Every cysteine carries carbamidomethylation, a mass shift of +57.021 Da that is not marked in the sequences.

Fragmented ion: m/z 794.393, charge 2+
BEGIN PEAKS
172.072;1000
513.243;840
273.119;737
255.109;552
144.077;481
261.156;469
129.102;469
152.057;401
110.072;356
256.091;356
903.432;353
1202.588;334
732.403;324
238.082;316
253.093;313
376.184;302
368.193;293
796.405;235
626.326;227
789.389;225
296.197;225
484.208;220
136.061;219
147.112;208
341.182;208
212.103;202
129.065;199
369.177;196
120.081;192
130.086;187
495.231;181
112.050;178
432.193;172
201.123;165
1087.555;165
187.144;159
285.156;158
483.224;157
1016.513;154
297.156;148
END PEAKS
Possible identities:
1. [+43.0058]-QTLDALNYLHDNK | firm
Theoretical neutral mass: 1586.7689 Da
Share of listed intensity explained: 71%
Bonds covered: 12 of 12
Species: Homo sapiens
Observed mass: 1586.771 Da
Stretches of unproven order: none
Peaks accounted for: 172.07: b1+, 513.24: y4+, 273.12: b2+, 255.11: b2-H2O+, 144.08: a1+, 261.16: y2+, 129.10: y1-H2O+, 110.07: immonium H, 256.09: b2-NH3+, 903.43: y7+, 1202.59: y10+, 253.09: internal HD, 376.18: y3+, 368.19: b3-H2O+, 626.33: y5+, 789.39: y6+, 484.21: b4-NH3+, 147.11: y1+, 369.18: b3-NH3+, 130.09: y1-NH3+, 495.23: y4-H2O+, 1087.56: y9+, 483.22: b4-H2O+, 1016.51: y8+

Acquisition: Organism(s): Homo sapiens. Recorded for this sample: material: lung tissue; clinical group: adjacent non-tumor lung; method: label-free LC-MS/MS, Q Exactive, basic reversed-phase fractionation; fraction: bRPLC fraction 05. Digested with trypsin. The fragmentation method was HCD.